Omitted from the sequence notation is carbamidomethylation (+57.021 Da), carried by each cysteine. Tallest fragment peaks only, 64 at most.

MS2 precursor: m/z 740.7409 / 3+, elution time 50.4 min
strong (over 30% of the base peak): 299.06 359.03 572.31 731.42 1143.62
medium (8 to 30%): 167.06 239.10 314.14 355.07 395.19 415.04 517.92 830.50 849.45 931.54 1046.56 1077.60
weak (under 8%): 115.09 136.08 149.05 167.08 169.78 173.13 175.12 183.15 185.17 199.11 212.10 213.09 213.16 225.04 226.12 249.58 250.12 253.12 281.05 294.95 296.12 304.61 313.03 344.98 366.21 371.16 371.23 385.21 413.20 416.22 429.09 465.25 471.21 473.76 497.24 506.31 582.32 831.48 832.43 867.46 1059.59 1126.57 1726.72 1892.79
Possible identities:
1. LVGTPNPSTPLPN(+0.98)TVPQFIAR (confidence 0.99)
PTMs: deamidation on N13
Chemical formula: C101H162N26O30
Calculated mass: 2219.1950 Da
Backbone bonds with an ion: 11 of 20
From protein: RNA-binding protein with multiple splicing (RBPMS, Q93062)
Taxon: Homo sapiens
Matched peaks:
- 175.12: y1
- 185.17: a2
- 199.11: internal TP
- 212.10: internal PN
- 213.09: internal PN(+0.98)
- 213.16: b2
- 226.12: internal PQ
- 296.12: internal PN(+0.98)T-H2O
- 314.14: internal PN(+0.98)T
- 366.21: y6(2+)
- 371.23: b4
- 413.20: internal PN(+0.98)TV
- 497.24: internal PNPST
- 506.31: y4
- 572.31: y10(2+)
- 582.32: b6
- 731.42: y6
- 830.50: y7
- 849.45: b9-H2O
- 867.46: b9
- 931.54: y8
- 1046.56: y9
- 1059.59: b11-H2O
- 1077.60: b11
- 1143.62: y10

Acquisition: Source organism: Homo sapiens. Protease used: trypsin. Fragmentation = HCD.